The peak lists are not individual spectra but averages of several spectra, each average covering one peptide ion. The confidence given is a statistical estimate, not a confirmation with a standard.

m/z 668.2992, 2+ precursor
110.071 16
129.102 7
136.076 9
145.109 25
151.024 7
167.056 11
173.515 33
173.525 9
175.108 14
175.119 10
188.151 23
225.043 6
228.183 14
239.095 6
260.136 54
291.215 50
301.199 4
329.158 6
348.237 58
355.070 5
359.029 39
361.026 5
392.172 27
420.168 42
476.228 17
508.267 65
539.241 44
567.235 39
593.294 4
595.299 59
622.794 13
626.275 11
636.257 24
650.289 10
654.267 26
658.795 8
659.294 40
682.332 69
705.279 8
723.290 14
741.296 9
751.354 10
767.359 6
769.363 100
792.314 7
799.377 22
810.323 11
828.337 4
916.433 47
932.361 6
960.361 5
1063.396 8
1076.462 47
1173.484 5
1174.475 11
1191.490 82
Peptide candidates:
* (itraq4)-DC(cam)FSSSC(cam)GK(itraq4) 99%
Formula: C48[13C]6H86N14[15N]2O19S2
Bond coverage: 8 of 8
Order taken from the database: none
Matched peaks: 145.109 -> cleaved tag, 260.136 -> b1, 291.215 -> y1, 348.237 -> y2, 392.172 -> a2, 420.168 -> b2, 508.267 -> y3, 539.241 -> a3, 567.235 -> b3, 595.299 -> y4, 626.275 -> a4, 636.257 -> b4-18, 654.267 -> b4, 659.294 -> precursor-18^2+, 682.332 -> y5, 723.290 -> b5-18, 741.296 -> b5, 751.354 -> y6-18, 769.363 -> y6, 810.323 -> b6-18, 828.337 -> b6, 916.433 -> y7, 1076.462 -> y8

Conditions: Species: Plasmodium falciparum. Fragmentation was done with HCD.